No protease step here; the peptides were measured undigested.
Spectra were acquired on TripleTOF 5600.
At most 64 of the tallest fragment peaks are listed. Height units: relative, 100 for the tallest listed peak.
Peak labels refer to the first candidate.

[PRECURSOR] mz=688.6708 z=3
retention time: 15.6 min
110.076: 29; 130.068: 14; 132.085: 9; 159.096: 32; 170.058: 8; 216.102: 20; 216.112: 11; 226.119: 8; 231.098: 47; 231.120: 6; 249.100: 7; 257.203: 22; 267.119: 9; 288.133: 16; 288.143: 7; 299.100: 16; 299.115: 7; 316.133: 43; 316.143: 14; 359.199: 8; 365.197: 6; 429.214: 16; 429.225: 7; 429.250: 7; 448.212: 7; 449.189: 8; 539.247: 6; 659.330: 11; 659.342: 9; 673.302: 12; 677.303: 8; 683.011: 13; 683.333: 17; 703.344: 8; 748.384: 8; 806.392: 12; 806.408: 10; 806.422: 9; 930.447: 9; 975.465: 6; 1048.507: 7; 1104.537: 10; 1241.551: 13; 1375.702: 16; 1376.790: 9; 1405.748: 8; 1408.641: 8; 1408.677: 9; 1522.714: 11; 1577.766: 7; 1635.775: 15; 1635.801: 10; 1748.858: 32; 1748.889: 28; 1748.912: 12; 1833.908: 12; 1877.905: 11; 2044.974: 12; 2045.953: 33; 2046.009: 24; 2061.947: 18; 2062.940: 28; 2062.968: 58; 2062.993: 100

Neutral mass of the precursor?
Result 2062.991 Da; calc: (m/z − 1.00728) × 3.

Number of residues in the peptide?
17 residues long.

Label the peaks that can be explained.
| m/z | ion |
|---|---|
| 231.098 | y2 +PD |
| 359.199 | y3 +K |
| 659.330 | y6 +GKD |
| 806.408 | y7 +F |
| 1408.677 | y12 |
| 1522.714 | y13 +N |
| 1635.775 | y14 +L |
| 1748.858 | y15 +L |
| 1877.905 | y16 +E |
| 316.133 | b2 +WE |
| 429.214 | b3 +L |
| 703.344 | b11++ |
| 1833.908 | b15 |
| 930.447 | y16-H2O++ |
| 975.465 | b8-NH3 |
| 1104.537 | b9-NH3 |
| 1241.551 | b10-NH3 |
| 159.096 | a1 |
| 288.133 | a2 |
| 683.011 | precursor-NH3+++ |
| 365.197 | int LNH |
| 429.250 | int GKDK |

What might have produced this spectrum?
{"WELLNHAQEHFGKDKPD": "99%"}

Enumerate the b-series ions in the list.
b2, b3, b11 and b15.

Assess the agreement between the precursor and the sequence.
The error is +2.2 ppm relative to the theoretical m/z of 688.6693.

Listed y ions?
y2, y3, y6, y7, y12, y13, y14, y15 and y16.

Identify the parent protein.
Serotransferrin (TF, Q29443, Bos taurus), residues 287 to 303.